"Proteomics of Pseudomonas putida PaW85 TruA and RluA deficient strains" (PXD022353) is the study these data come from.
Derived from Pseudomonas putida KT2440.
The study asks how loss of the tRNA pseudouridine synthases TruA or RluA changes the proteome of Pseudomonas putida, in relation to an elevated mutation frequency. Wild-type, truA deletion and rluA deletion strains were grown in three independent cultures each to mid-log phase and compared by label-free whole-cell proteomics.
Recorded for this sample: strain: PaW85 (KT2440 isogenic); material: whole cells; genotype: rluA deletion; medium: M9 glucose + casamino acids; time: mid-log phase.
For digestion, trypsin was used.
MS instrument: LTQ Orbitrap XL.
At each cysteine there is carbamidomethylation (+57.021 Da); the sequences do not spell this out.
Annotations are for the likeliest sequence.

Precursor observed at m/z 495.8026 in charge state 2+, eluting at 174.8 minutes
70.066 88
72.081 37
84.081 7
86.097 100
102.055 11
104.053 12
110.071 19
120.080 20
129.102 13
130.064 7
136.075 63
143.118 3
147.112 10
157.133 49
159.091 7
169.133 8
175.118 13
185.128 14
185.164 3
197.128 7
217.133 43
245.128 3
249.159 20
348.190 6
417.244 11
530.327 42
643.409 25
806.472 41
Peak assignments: 86.10 Imm-L/I | 136.08 Imm-Y | 157.13 a2 | 530.33 y4 | 806.47 y6 | 643.41 y5 | 185.13 b2 | 175.12 y1 | 417.24 y3 | 102.06 Imm-E | 348.19 b3
First choice: ALYLLLER (confidence 0.99)
Theoretical neutral mass: 989.5910 Da
Precursor mass error: -0.3 ppm
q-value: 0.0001
Organism: Pseudomonas putida
Observed mass: 989.591 Da